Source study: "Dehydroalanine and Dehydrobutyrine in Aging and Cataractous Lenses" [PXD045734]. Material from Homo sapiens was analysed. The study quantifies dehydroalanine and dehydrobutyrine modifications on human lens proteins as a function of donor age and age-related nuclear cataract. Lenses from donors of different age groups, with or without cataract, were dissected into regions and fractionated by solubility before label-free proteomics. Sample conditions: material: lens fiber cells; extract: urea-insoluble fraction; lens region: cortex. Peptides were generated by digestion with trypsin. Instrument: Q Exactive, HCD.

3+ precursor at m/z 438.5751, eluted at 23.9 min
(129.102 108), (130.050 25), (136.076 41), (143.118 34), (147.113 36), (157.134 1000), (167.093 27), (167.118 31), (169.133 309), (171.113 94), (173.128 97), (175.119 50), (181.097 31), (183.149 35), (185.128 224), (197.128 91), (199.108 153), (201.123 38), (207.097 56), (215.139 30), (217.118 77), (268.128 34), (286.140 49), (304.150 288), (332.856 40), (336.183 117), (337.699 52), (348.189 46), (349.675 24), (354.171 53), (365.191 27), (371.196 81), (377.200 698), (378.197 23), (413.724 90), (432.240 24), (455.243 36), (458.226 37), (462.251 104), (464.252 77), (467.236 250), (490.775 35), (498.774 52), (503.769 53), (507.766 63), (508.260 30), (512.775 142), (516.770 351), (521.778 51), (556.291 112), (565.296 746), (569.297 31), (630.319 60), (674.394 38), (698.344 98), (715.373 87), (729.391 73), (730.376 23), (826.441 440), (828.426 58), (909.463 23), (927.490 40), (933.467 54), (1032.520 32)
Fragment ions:
* 207.097 = y2 +TS
* 304.150 = y3 +P
* 432.240 = y4 +K
* 933.467 = y8
* 467.236 = y8^2
* 516.770 = y9^2 +V
* 565.296 = y10^2 +P
* 377.200 = y10^3
* 185.128 = b2 +AI
* 286.140 = y3-H2O
* 828.426 = y7-H2O
* 458.226 = y8-H2O^2
* 507.766 = y9-H2O^2
* 508.260 = y9-NH3^2
* 556.291 = y10-H2O^2
* 167.118 = b2-H2O
* 157.134 = a2
* 169.133 = PV-CO internal
* 171.113 = PT-CO internal
* 181.097 = PT-H2O internal
* 197.128 = PV internal
* 199.108 = PT internal
* 698.344 = PVSREE internal
Match: AIPVSREEKPTS (secure)
Modified residues: none
Formula: C56H96N16O20
Precursor error: +3.6 ppm
Matched intensity: 65%
Bond coverage: 6 of 11
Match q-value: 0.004
From protein: Alpha-crystallin A chain (CRYAA, P02489)
Termini: one end was not made by the enzyme